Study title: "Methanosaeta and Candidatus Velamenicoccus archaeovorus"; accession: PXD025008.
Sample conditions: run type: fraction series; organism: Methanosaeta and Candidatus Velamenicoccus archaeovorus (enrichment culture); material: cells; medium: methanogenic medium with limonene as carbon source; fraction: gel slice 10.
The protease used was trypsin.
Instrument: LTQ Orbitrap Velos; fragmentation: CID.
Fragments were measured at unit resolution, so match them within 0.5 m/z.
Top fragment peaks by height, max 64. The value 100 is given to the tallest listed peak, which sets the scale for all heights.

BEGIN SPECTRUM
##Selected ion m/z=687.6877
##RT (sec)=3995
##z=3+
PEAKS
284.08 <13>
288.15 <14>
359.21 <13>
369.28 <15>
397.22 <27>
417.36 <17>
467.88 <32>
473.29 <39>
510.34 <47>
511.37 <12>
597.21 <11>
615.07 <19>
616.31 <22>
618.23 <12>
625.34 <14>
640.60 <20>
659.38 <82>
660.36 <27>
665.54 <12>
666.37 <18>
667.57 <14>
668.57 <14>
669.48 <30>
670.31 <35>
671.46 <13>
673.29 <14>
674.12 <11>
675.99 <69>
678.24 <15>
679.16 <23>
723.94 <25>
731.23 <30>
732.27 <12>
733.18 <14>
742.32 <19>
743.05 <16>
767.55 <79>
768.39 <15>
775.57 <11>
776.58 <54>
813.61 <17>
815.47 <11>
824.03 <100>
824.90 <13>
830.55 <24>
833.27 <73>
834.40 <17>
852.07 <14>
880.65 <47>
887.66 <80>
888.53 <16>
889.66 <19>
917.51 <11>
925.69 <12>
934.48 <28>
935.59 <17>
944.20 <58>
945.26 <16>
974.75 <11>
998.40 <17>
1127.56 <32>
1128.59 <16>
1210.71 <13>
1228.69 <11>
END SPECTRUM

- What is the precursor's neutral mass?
  By the relation M = (m/z − 1.00728) × 3, M is 2060.041 Da.

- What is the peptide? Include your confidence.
  IGIIISTNDAETC(+71.04)WNALR [99%]

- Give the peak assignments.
  284.08 → b3
288.15 → y2
359.21 → y3
369.28 → a4
397.22 → b4
417.36 → y6(2+)
467.88 → y7(2+)
473.29 → y4
510.34 → b5
511.37 → b5+i
615.07 → b12(2+)
625.34 → y10(2+)
659.38 → y5
660.36 → y5+i
723.94 → y12-H2O(2+)
776.58 → y13(2+)
833.27 → y6 or y14(2+)
852.07 → b15(2+)
887.66 → b16(2+)
889.66 → y15(2+)
934.48 → y7
935.59 → y7+i
944.20 → b17(2+)
974.75 → y17(2+)
1127.56 → b11
1128.59 → b11+i
1228.69 → b12

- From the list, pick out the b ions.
  b3, b4, b5, b11, b12, b15, b16 and b17.